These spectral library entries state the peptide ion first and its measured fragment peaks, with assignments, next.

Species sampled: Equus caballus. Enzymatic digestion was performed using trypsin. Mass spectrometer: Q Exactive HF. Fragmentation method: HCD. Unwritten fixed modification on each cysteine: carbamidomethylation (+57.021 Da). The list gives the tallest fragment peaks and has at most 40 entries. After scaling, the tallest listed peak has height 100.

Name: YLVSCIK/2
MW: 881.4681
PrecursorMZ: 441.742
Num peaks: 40
101.071 4
102.055 3
104.053 23
120.081 4
129.102 24 y1-H2O
130.086 3 y1-NH3
133.043 4 C(cam) immonium
136.076 100 Y immonium
147.045 3
147.113 10 y1
185.164 3
201.124 3
218.150 16
221.128 3
228.181 2
242.186 7 y2-H2O
246.128 4
247.108 20
248.070 5 SC internal
249.160 61 a2
256.130 4
260.106 10
260.197 7 y2
265.119 10
268.152 3
275.101 3
277.155 16 b2
329.128 10 VSC-H2O internal
331.235 9
347.139 10 VSC internal
369.214 5
406.144 5
420.227 8 y3
423.171 3
459.292 6
460.222 3 LVSC internal
507.260 28 y4
590.333 10
606.328 64 y5
719.413 19 y6
P(correct): 98%

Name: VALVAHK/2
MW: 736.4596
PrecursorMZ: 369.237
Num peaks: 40
84.044 11
86.096 8 L/I immonium
115.087 17
120.081 9
129.066 14
129.102 6 y1-H2O
136.076 12
141.066 8
143.082 7
143.118 20 a2
147.113 7 y1
152.035 8
158.093 6
169.061 31
171.113 16 b2
175.119 31
186.087 32
228.169 18
237.123 6
273.120 7
284.168 8 y2
290.146 20
323.650 8
324.144 14
332.657 7
344.141 19
352.654 25
353.145 15
355.208 9 y3
381.214 5
453.210 37
454.279 11 y4
536.248 5
553.271 9
554.257 100
567.361 22 y5
597.288 18
638.400 19 y6
665.288 17
668.322 7
P(correct): 99%

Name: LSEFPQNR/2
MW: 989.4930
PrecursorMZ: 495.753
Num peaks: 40
120.081 14 F immonium
129.102 12
130.087 5
136.076 12
147.113 15
155.117 4
173.128 22 a2
175.119 5 y1
183.113 16 b2-H2O
199.071 6 SE-H2O internal
201.123 17 b2
217.082 9 SE internal
218.150 33
228.169 22
231.112 5
246.182 4
249.124 8 y4-NH3²⁺
257.640 17 y4²⁺
278.113 21
279.117 26
283.144 7
312.155 26 b3-H2O
315.166 4
316.170 7
330.165 8 b3
331.175 8 y5²⁺
332.197 7
333.197 11
349.152 8
350.154 15
417.223 5 y3
461.221 6
478.260 6
479.233 15
514.273 100 y4
661.341 44 y5
772.370 4 y6-H2O
790.383 39 y6
860.401 4
877.416 47 y7
P(correct): 99%

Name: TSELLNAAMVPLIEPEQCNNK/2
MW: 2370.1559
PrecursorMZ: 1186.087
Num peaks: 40
204.088 6
228.161 44
228.193 6
257.126 5 NAA internal
300.120 6 b3-H2O
318.129 8 b3
388.166 5 NAAM internal
431.214 14 b4
535.226 6 y4
544.295 5 b5
641.319 4 b6-NH3
663.287 6 y5
712.367 6
729.387 11 b7
767.396 4
782.405 5 b8-H2O
783.394 11 b8-NH3
800.418 8 b8
801.401 6
823.370 4
872.368 10 y7-NH3
889.382 52 y7
914.445 8 y16²⁺
931.435 6
932.460 5
1001.414 8 y8-NH3
1018.434 17 y8
1075.440 9
1131.501 8 y9
1132.518 8
1324.636 10 y11-NH3
1341.644 76 y11
1342.650 100 y11 M+1
1440.721 10 y12
1441.713 19
1572.773 11
1642.822 6 y14
1643.810 11
1715.848 5
1828.855 7
P(correct): 99%

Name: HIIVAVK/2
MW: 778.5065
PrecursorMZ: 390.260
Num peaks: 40
84.081 32 K-NH3 immonium
86.096 98 L/I immonium
110.071 80 H immonium
120.081 18
129.102 48 y1-H2O
130.066 19
130.086 48 y1-NH3
136.076 56
143.117 14
147.113 79 y1
157.134 34
169.741 10
175.119 31
199.108 13
204.134 14
223.155 52 a2
228.159 100
228.191 23
232.140 14
246.183 15 y2
251.151 43 b2
317.221 13 y3
323.192 11
334.068 10
338.185 11
345.227 13
355.070 82
356.068 10
357.066 15
358.163 10
372.660 30
381.168 83
457.254 11
463.302 22 b4
467.220 14
529.371 26 y5
534.339 49 b5
584.914 11
595.285 44
642.454 27 y6
P(correct): 98%